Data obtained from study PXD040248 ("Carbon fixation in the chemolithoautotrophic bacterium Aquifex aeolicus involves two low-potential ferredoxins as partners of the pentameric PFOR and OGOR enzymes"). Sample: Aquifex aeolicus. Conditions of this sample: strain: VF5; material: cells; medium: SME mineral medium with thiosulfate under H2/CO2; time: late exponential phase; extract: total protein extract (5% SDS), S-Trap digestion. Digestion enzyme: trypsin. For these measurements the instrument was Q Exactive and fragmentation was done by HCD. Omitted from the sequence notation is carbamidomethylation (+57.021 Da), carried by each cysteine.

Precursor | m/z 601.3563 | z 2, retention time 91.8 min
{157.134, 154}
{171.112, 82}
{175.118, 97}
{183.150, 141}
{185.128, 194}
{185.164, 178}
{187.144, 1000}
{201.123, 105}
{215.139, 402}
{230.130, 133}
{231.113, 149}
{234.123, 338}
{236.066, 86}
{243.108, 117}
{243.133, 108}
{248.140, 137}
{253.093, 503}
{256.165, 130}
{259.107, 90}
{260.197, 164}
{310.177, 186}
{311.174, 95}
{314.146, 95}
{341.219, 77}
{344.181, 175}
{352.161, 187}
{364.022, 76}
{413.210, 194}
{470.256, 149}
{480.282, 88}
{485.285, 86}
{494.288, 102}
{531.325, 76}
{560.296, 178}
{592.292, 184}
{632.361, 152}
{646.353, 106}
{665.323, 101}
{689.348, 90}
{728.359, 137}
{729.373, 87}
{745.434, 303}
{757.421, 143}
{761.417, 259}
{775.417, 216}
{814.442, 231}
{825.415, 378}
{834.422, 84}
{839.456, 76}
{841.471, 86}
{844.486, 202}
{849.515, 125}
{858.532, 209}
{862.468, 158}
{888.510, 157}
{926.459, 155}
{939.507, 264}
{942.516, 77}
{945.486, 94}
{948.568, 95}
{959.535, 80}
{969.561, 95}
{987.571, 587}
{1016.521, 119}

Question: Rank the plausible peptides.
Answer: TIELLKDELK
Estimated probability: 99%

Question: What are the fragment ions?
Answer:
| m/z | ion |
|---|---|
| 187.144 | a2 |
| 215.139 | b2 |
| 260.197 | y2 |
| 341.219 | b6-NH3²⁺ |
| 344.181 | b3 |
| 485.285 | y8-H2O²⁺ |
| 494.288 | y8²⁺ |
| 632.361 | y5 |
| 745.434 | y6 |
| 858.532 | y7 |
| 942.516 | b8 |
| 969.561 | y8-H2O |
| 987.571 | y8 |

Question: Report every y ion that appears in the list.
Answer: y2, y5, y6, y7 and y8.

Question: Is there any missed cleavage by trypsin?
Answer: 1, C-terminal to K6.

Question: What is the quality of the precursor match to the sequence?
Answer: Theoretical m/z = 601.3556, thus error = +1.2 ppm.